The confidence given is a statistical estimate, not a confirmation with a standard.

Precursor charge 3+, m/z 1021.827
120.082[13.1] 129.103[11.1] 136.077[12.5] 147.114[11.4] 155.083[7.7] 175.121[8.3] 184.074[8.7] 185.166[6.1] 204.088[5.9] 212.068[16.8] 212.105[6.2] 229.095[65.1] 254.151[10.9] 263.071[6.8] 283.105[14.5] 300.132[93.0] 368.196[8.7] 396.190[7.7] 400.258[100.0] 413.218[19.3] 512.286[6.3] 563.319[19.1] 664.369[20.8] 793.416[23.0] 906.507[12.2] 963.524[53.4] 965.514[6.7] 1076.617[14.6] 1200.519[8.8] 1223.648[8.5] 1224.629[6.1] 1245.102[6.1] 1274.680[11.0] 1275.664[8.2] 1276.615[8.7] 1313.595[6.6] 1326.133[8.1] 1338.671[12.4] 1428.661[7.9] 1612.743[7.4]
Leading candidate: NNAIVC(+71.04)NIGHFDNEIDM(+15.99)LGLETYPGVK (prob. 65%)
Precursor neutral mass: 3062.459 Da
Fragment matches:
120.082[13.1](immonium F) 129.103[11.1](y(1)-18) 136.077[12.5](immonium Y) 147.114[11.4](y(1)) 155.083[7.7](int. PG) 175.121[8.3](none) 184.074[8.7](none) 185.166[6.1](none) 204.088[5.9](none) 212.068[16.8](b(2)-17) 212.105[6.2](none) 229.095[65.1](b(2)) 254.151[10.9](int. PGV) 263.071[6.8](int. DM(+15.99)) 283.105[14.5](b(3)-17) 300.132[93.0](b(3)) 368.196[8.7](none) 396.190[7.7](b(4)-17) 400.258[100.0](y(4)) 413.218[19.3](b(4)) 512.286[6.3](b(5)) 563.319[19.1](y(5)) 664.369[20.8](y(6)) 793.416[23.0](y(7)) 906.507[12.2](y(8)) 963.524[53.4](y(9)) 965.514[6.7](none) 1076.617[14.6](y(10)) 1200.519[8.8](none) 1223.648[8.5](y(11)) 1224.629[6.1](none) 1245.102[6.1](none) 1274.680[11.0](y(12)-64) 1275.664[8.2](none) 1276.615[8.7](y(22)^2) 1313.595[6.6](none) 1326.133[8.1](y(23)^2) 1338.671[12.4](y(12)) 1428.661[7.9](none) 1612.743[7.4](b(14))

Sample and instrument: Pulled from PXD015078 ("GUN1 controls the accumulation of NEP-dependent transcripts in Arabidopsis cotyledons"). The sample was obtained from Arabidopsis thaliana. Sample conditions: strain: Col-0; genotype: wild type; material: seedlings (cotyledons); treatment: lincomycin; time: 6 days after sowing; extract: soluble protein fraction. The digest was prepared with trypsin. The experiment used Q Exactive as its mass spectrometer.